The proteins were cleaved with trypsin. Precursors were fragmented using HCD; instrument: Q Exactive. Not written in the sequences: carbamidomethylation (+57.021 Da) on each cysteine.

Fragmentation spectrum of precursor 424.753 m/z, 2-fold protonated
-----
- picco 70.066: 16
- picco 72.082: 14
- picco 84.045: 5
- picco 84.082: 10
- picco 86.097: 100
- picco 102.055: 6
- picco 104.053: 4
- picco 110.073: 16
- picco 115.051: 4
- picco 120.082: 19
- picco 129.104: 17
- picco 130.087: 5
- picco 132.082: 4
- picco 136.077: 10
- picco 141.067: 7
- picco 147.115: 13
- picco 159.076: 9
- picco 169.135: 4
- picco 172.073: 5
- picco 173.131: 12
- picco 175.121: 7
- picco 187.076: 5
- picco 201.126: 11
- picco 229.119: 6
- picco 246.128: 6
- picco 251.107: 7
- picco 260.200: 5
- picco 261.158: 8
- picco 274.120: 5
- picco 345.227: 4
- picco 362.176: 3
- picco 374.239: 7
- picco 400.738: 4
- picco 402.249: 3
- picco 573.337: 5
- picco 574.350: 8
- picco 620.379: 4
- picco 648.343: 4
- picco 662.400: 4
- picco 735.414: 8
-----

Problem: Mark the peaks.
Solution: 147.115 is y1 +K, 261.158 is y2 +N, 374.239 is y3 +L, 620.379 is y5 +FV, 735.414 is y6 +D, 229.119 is b2 +ID, 129.104 is y1-H2O, 130.087 is y1-NH3, 201.126 is a2, 362.176 is internal-DFV, 72.082 is Imm-V, 84.082 is Imm-K-NH3, 86.097 is Imm-L/I, 120.082 is Imm-F

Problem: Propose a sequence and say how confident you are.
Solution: IDFVLNK
How sure: 0.98

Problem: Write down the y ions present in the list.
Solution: y1, y2, y3, y5 and y6.

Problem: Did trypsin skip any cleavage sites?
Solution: No missed cleavages.

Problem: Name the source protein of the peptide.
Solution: Zinc finger protein 800 (ZNF800, Q2TB10), residues 565 to 571.